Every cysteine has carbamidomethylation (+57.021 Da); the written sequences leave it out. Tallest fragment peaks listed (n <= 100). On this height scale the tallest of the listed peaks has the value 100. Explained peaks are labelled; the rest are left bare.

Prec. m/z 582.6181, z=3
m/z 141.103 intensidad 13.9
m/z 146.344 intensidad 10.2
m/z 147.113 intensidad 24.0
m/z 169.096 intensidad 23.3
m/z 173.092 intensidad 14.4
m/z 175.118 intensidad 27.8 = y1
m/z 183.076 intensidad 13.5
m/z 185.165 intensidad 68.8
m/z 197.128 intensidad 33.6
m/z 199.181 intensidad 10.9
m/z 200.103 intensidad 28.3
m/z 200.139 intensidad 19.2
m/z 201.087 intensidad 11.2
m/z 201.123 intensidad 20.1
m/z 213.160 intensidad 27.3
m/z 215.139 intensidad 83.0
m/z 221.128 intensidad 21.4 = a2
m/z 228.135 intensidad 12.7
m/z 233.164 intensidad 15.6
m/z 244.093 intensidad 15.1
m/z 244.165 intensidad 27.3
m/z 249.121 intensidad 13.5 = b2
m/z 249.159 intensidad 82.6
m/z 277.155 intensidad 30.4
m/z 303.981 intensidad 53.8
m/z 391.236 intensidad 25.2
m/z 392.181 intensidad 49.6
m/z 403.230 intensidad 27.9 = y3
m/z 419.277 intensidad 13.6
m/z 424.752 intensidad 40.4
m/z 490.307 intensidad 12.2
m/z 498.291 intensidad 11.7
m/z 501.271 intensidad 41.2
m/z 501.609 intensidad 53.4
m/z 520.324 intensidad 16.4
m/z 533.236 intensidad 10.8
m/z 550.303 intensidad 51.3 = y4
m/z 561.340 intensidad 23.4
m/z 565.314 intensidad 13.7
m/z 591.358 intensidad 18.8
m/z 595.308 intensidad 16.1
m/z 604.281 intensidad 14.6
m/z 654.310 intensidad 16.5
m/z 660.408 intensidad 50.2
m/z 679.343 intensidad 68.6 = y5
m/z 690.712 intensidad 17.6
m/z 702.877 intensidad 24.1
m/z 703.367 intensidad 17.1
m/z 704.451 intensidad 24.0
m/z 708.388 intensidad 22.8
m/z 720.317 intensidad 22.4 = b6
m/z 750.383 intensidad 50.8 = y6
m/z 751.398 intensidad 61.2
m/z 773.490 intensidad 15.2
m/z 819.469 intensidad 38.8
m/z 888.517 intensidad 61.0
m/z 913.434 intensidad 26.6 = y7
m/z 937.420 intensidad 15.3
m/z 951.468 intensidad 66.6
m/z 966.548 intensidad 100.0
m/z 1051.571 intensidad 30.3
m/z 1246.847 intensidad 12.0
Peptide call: TFVQEDIYAEFVER
Estimated confidence: firm
Elemental formula: C80H116N18O26
Intensity explained: 16%
Cleavages seen: 8 of 13
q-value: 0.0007
Protein's organism: Bos taurus
Order not fixed by the main ion series: T1-F2, V3-D6, V12-E13
Another precursor seems to contribute: LYDIVAVFPK [z=2] - y1 147.113, y2 244.165, b2 277.155, y3 391.236, b3 392.181, y5 561.340, y6 660.408, y7 773.490, y8 888.517

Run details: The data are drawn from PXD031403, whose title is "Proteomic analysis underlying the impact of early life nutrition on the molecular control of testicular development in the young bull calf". Taxonomy: Bos taurus. The sample: material: testes parenchyma. The enzyme used for digestion was trypsin. Measured on Q Exactive (HCD).